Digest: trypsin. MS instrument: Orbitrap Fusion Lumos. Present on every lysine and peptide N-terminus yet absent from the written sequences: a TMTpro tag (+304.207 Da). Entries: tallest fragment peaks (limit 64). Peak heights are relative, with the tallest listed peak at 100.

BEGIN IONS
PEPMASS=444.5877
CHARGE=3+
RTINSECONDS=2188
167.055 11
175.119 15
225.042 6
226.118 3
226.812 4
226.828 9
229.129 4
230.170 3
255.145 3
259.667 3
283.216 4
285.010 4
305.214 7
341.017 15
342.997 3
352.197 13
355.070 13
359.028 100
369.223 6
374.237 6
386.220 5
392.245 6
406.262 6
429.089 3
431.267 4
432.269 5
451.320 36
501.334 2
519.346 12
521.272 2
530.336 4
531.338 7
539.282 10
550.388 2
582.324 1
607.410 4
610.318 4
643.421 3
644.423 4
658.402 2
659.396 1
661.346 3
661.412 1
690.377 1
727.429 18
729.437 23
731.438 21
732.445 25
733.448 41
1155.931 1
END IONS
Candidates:
* SM[Oxidation]ADGVK - 0.90
Calculated monoisotopic mass: 1330.7412 Da
Cleavages seen: 6 of 6
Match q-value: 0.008
Observed mass: 1330.741 Da
Fragment annotation: 305.21 -> intact tag, 392.25 -> b1+, 451.32 -> y1+, 521.27 -> b2-H2O+, 539.28 -> b2+, 550.39 -> y2+, 582.32 -> a3+, 607.41 -> y3+, 610.32 -> b3+, 661.35 -> b4-CH4SO+